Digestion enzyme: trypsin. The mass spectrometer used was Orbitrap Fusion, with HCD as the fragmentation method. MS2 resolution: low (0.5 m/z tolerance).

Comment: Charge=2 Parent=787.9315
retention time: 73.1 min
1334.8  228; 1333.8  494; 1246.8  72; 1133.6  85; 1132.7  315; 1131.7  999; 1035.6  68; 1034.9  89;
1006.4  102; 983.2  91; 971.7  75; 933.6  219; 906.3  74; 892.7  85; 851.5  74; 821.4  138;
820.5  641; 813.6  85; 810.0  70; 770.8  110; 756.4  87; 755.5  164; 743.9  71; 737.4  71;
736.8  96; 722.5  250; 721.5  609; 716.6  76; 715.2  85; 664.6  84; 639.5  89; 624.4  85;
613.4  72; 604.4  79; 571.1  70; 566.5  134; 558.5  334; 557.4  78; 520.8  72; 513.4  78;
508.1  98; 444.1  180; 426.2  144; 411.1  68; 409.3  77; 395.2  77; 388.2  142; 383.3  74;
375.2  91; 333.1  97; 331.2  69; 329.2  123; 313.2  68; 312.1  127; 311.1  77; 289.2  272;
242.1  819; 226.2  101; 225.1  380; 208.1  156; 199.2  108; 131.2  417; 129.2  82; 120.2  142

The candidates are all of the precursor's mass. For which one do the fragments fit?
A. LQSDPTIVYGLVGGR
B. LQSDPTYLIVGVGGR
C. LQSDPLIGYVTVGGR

The answer is LQSDPTIVYGLVGGR, option A.

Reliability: near certain, 99%
Interpreted peaks: 289.2 [y3+], 388.2 [y4+], 558.5 [y6+], 721.5 [y7+], 820.5 [y8+], 933.6 [y9+], 1034.9 [y10+], 1131.7 [y11+], 566.5 [y11++], 1246.8 [y12+], 1333.8 [y13+], 242.1 [b2+], 329.2 [b3+], 444.1 [b4+], 755.5 [b7+], 557.4 [y11-H2O++], 225.1 [b2-NH3+], 311.1 [b3-H2O+], 312.1 [b3-NH3+], 426.2 [b4-H2O+], 624.4 [b6-H2O+], 737.4 [b7-H2O+], 513.4 [a5+], 722.5 [y7+ iso1], 756.4 [b7+ iso1], 821.4 [y8+ iso1], 1132.7 [y11+ iso1], 1334.8 [y13+ iso1]